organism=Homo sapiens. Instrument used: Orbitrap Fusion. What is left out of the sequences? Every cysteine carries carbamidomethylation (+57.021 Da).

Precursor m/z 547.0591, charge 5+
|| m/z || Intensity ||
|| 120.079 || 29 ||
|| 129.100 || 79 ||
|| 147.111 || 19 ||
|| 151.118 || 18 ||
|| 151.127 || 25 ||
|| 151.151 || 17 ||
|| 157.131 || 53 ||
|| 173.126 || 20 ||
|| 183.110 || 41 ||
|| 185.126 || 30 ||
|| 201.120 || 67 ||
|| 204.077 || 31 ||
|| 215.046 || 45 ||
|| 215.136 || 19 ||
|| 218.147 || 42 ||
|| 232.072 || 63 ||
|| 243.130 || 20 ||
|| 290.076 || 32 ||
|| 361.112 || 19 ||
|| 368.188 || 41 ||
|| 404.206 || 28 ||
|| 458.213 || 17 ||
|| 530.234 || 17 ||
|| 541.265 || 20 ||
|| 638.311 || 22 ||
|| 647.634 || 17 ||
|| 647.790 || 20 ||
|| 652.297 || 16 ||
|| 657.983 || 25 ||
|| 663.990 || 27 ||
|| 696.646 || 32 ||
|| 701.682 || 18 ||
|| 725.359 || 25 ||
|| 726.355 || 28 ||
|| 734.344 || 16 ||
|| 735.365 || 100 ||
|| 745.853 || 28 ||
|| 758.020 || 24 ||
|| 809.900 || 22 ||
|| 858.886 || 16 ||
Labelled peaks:
* 147.111 = y1
* 218.147 = y2
* 404.206 = y4
* 541.265 = y5
* 638.311 = y6
* 735.365 = y7
* 368.188 = y7++
* 530.234 = y14+++
* 858.886 = y15++
* 696.646 = y18+++
* 734.344 = y19+++
* 758.020 = y20+++
* 232.072 = b2
* 361.112 = b3
* 129.100 = y1-H2O
* 201.120 = y2-NH3
* 745.853 = y14-H3PO4++
* 809.900 = y15-H3PO4++
* 204.077 = a2
* 157.131 = int. AL-CO
* 185.126 = int. AL
* 215.136 = int. LE-CO
* 243.130 = int. LE
* 290.076 = int. CE
Call: ACEVALEEIKAETEKQS[Phospho]PPHGEAK
Confidence: fairly high
Close rivals: ACEVALEEIKAET[Phospho]EKQSPPHGEAK - very low
Same sequence; the site is what is uncertain.
PTMs: phosphorylation on S17
Protein: Brefeldin A-inhibited guanine nucleotide-exchange protein 1 (ARFGEF1, Q9Y6D6)
Position in protein: 36-59
Species: Homo sapiens
Observed mass: 2730.259 Da